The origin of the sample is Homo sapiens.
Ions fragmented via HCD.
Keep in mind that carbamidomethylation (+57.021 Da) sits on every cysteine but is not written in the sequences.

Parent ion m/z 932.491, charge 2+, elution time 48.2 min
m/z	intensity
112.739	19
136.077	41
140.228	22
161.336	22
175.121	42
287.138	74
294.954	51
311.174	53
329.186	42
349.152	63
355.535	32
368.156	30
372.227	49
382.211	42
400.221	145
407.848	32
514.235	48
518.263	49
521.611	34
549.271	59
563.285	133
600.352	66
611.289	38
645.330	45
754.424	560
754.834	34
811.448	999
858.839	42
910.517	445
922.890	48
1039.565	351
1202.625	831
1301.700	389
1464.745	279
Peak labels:
136.077	Y immonium
175.121	y1
287.138	int TNA
311.174	b3-H2O
329.186	b3
349.152	int NAY
372.227	y3-NH3
382.211	b4-H2O
400.221	b4
563.285	b5
600.352	y6
645.330	b6-NH3
754.424	y8
811.448	y9
910.517	y10
1039.565	y11
1202.625	y12
1301.700	y13
1464.745	y14
Call: LTNAYVYEVGPGPGGITR [0.99]
PTMs: none | Theoretical neutral mass: 1862.9527 Da | Share of listed intensity explained: 89% | Cleavages seen: 10 of 17 | From protein: Dimethyladenosine transferase 1, mitochondrial (TFB1M, Q8WVM0) | Species: Homo sapiens | Observed mass: 1862.967 Da | Residues the ladder does not order: L1-N3, P11-G12, P13-T17